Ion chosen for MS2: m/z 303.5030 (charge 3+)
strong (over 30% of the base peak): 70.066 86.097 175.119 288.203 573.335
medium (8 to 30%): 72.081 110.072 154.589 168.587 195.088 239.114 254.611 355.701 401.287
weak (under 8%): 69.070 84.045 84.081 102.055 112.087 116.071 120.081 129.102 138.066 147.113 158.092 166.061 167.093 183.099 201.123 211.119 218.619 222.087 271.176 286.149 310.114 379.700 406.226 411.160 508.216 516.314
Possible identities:
1. PTHGDIIR (90%)
Modifications: none
Molecular formula: C39H65N13O12
Theoretical neutral mass: 907.4876 Da
Mass error: -0.4 ppm
Bonds covered: 7 of 7
Matched peaks: y1 (175.119); y2 (288.203); y3 (401.287); y4 (516.314); y5 (573.335); y6^2 (355.701); y7^2 (406.226); b3^2 (168.587); b5 (508.216); b5^2 (254.611); y1-NH3 (158.092); y2-NH3 (271.176); int(HG-CO) (167.093); int(HG) (195.088); int(TH-CO) (211.119); int(TH) (239.114); int(HGD) (310.114); int(THGD) (411.160); P immonium (70.066); L/I immonium (86.097); H immonium (110.072); R-NH3 immonium (112.087)

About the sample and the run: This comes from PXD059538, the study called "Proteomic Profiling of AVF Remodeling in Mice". Source species: Mus musculus. Sample conditions: material: inferior vena cava tissue; time: postoperative day 7. The enzyme used for digestion was trypsin. Measured on Q Exactive HF.